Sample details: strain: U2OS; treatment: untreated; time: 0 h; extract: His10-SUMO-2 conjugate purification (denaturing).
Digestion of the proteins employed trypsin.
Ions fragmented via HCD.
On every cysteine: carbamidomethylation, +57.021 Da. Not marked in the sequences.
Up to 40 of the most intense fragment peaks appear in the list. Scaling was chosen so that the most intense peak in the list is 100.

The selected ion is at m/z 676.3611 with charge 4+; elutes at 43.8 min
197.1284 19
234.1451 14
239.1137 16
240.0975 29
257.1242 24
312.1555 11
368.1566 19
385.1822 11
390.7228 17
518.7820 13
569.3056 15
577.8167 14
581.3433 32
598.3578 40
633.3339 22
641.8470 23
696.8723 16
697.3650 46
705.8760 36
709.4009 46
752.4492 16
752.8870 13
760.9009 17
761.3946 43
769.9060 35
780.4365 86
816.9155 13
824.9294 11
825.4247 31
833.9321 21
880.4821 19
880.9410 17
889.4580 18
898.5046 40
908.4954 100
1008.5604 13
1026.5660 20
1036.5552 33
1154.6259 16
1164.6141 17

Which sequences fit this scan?
- [Gln->pyro-Glu]-QISLRQAQQQQQQQQGSRPPGLSK	99%

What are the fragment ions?
908.4954 (b8+), 780.4365 (b7+), 709.4009 (b6+), 697.3650 (y13-NH3++), 761.3946 (y14-NH3++), 898.5046 (y9+), 598.3578 (y6+), 705.8760 (y13++), 769.9060 (y14++), 1036.5552 (b9+), 581.3433 (b5+), 825.4247 (y15-NH3++), 257.1242 (QQ internal), 641.8470 (y12++), 633.3339 (y12-NH3++), 833.9321 (y15++), 1026.5660 (y10+), 197.1284 (a2+), 889.4580 (y16-NH3++), 760.9009 (y14-H2O++), 1164.6141 (b10+), 390.7228 (b7++), 696.8723 (y13-H2O++), 1154.6259 (y11+), 569.3056 (y11-NH3++), 577.8167 (y11++), 234.1451 (y2+), 518.7820 (b9++), 1008.5604 (y10-H2O+), 824.9294 (y15-H2O++), 385.1822 (QQQ internal), 312.1555 (b3+)

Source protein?
MAX gene-associated protein (MGA, Q8IWI9), residues 967 to 990.

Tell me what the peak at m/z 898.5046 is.
mz=898.5046; ion=y9+; description=the last 9 residues (GSRPPGLSK), charge 1+

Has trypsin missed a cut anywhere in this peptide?
1 altogether: after R5.